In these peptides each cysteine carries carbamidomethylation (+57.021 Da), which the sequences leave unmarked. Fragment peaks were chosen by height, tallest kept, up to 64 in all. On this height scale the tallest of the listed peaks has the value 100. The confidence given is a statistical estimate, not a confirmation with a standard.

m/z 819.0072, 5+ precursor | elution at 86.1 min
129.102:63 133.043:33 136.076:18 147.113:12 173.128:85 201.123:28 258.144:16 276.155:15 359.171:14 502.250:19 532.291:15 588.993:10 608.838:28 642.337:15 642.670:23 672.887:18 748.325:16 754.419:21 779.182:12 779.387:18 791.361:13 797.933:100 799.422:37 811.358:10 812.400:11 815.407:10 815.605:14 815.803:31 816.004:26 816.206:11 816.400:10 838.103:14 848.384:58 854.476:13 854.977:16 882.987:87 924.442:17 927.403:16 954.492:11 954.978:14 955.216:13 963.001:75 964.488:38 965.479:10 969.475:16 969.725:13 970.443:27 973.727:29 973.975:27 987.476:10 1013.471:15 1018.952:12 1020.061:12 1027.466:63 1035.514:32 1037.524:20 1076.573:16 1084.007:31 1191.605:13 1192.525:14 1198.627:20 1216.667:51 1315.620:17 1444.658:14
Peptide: SLTDEHQLLYDEHNPFNICGISYKPIYRGKPEEK
ID confidence: 0.99
Other contenders: none close
Elemental formula: C183H276N48O57S; Calculated monoisotopic mass: 4089.9895 Da; Precursor mass error: +2.5 ppm; Intensity explained: 79%; Backbone bonds with an ion: 20 of 33; Protein: Coatomer subunit alpha (LOC113495443, A0A7E5VNQ1); Protein positions: 1164-1197; Neutral mass: 4090.000 Da; Stretches of unproven order: S1-L2, T3-Q7, Y10-D11, P15-F16, P25-K30, P31-E32
Peak labels:
- y1, 147.113
- y2, 276.155
- y4, 502.250
- y10, 1216.667
- y10++, 608.838
- y11++, 672.887
- y12++, 754.419
- y13++, 797.933
- y13+++, 532.291
- y14++, 854.476
- y15++, 882.987
- y15+++, 588.993
- y16++, 963.001
- y16+++, 642.337
- y18++, 1076.573
- y20++, 1198.627
- y20+++, 799.422
- b2, 201.123
- b7, 811.358
- b8, 924.442
- b9, 1037.524
- b11, 1315.620
- b12, 1444.658
- b13++, 791.361
- b14++, 848.384
- b16++, 970.443
- b17++, 1027.466
- b18++, 1084.007
- b20++, 1192.525
- y1-H2O, 129.102
- y2-H2O, 258.144
- y16-NH3++, 954.492
- b17-NH3++, 1018.952
- a2, 173.128
- precursor-H2O^5, 815.407
- precursor-NH3^5, 815.605
- internal NPF, 359.171
- immonium C(cam), 133.043
- immonium Y, 136.076
- y16+++ M+1, 642.670
- precursor-NH3^5 M+1, 815.803
- precursor-NH3^5 M+2, 816.004
- precursor-NH3^5 M+3, 816.206
- y14++ M+1, 854.977

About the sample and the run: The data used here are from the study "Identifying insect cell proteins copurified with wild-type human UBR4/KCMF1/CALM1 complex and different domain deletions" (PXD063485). Sample source (organism): Trichoplusia ni. Recorded for this sample: strain: High Five cells; material: purified recombinant human UBR4/KCMF1/CALM1 complex with copurified insect proteins; extract: HisTrap affinity and size-exclusion purification. enzyme=trypsin. MS2 spectra: HCD, acquired on Orbitrap Exploris 480.